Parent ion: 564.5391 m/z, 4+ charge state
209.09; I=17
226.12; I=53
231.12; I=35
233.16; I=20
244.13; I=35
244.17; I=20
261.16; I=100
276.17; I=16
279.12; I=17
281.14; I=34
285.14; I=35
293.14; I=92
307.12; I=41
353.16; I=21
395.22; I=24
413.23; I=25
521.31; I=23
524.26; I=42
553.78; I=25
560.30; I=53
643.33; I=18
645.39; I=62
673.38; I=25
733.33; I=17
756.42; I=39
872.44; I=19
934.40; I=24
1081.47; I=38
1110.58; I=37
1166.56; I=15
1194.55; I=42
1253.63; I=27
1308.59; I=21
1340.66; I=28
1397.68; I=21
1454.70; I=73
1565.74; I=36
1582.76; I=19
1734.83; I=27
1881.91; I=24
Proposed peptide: FKHFIQGGSFGNREEFINK (very high)
PTMs: none | Elemental formula: C104H151N29O28 | Mass error: -0.5 ppm | Order taken from the database: F1-K2, G11-E15, N18-K19
Marked peaks:
- 244.13: y2-NH3
- 261.16: y2
- 276.17: b2
- 285.14: internal HF
- 395.22: b3-H2O
- 413.23: b3
- 521.31: y4
- 553.78: y9²⁺
- 560.30: b4
- 645.39: a5
- 673.38: b5
- 1253.63: y10
- 1340.66: y11
- 1397.68: y12
- 1454.70: y13
- 1565.74: y14-NH3
- 1582.76: y14
- 1734.83: b15
- 1881.91: b16

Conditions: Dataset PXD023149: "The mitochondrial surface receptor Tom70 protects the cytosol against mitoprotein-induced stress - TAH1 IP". Organism: Saccharomyces cerevisiae. Recorded for this sample: material: cell lysate; extract: GFP-Trap immunoprecipitate. Proteolysis was carried out with trypsin. Measurements were performed with Q Exactive HF as the instrument. Fragment peaks have been charge-reduced to 1+ wherever their charge could be determined.